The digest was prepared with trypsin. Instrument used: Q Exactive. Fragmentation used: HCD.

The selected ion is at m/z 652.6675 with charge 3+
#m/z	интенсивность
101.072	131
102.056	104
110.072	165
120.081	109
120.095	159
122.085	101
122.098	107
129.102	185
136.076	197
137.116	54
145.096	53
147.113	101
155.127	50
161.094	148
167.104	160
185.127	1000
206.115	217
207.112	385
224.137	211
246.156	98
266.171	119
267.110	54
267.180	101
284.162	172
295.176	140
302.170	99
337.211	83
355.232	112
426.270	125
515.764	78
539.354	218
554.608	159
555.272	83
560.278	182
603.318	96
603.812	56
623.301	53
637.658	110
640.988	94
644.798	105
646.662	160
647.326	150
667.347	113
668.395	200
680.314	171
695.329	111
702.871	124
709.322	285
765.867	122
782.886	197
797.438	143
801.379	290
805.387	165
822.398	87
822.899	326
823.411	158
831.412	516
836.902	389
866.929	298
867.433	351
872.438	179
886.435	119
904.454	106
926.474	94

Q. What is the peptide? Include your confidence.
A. GR(+10)APC(cam)AGPSR(+10)EEELAAVR(+10) (99%)

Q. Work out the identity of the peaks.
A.
| m/z | ion |
|---|---|
| 102.06 | Imm-E |
| 185.13 | y1 |
| 207.11 | b2-NH3 |
| 224.14 | b2 |
| 267.18 | a3 |
| 295.18 | b3 |
| 355.23 | y3 |
| 426.27 | y4 |
| 515.76 | b10++ |
| 539.35 | y5 |
| 554.61 | y15+++ |
| 623.30 | b6 |
| 644.80 | b12++ |
| 646.66 | parent-H2O+++ |
| 667.35 | y12++ |
| 668.40 | y6 |
| 680.31 | b7 |
| 702.87 | y13++ |
| 709.32 | b13++ |
| 765.87 | b14++ |
| 782.89 | y14++ |
| 797.44 | y7 |
| 801.38 | b15++ |
| 822.40 | y15-H2O++ |
| 822.90 | y15-NH3++ |
| 831.41 | y15++ |
| 836.90 | b16++ |
| 866.93 | y16++ |
| 867.43 | y16++ M+1 |
| 886.44 | b17++ |
| 926.47 | y8 |